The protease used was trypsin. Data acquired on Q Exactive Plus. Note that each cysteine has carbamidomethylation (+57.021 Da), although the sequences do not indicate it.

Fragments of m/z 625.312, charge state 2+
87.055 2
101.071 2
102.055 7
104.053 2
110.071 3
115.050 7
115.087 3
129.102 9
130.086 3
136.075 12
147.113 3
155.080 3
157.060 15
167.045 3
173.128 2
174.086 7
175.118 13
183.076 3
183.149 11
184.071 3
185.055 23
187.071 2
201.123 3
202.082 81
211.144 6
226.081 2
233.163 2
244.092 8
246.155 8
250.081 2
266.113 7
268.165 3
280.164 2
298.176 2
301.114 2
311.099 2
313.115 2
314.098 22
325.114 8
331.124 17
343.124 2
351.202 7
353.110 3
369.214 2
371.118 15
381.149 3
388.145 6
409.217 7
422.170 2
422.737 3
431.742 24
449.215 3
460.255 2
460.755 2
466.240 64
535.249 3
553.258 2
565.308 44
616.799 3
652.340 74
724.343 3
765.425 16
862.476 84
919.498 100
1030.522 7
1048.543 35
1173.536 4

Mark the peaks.
175.12: y1
246.16: y2
409.22: y3
466.24: y4
565.31: y5
652.34: y6
765.43: y7
862.48: y8
431.74: y8(2+)
919.50: y9
460.26: y9(2+)
1048.54: y10
202.08: b2
331.12: b3
388.15: b4
449.22: y4-NH3
422.74: y8-H2O(2+)
1030.52: y10-H2O
184.07: b2-H2O
185.06: b2-NH3
313.12: b3-H2O
314.10: b3-NH3
371.12: b4-NH3
174.09: a2
616.80: p-NH3(2+)
155.08: internal-GP
173.13: internal-LS-CO
183.15: internal-PL-CO
187.07: internal-EG
201.12: internal-LS
211.14: internal-PL
226.08: internal-NE-H2O
244.09: internal-NE
268.17: internal-GPL
280.16: internal-PLS-H2O
298.18: internal-PLS
301.11: internal-NEG
87.06: imm N
102.06: imm E
136.08: imm Y
460.76: y9(2+) iso1

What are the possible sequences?
1. SNEGPLSVGYAR	0.99

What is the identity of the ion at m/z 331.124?
The ion b3 gives the peak at m/z 331.124; it corresponds to the first 3 residues (SNE), charge 1+.

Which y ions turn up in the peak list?
y1, y2, y3, y4, y5, y6, y7, y8, y9 and y10.

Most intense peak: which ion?
m/z: 919.498 | Ion: y9 | Description: the last 9 residues (GPLSVGYAR), charge 1+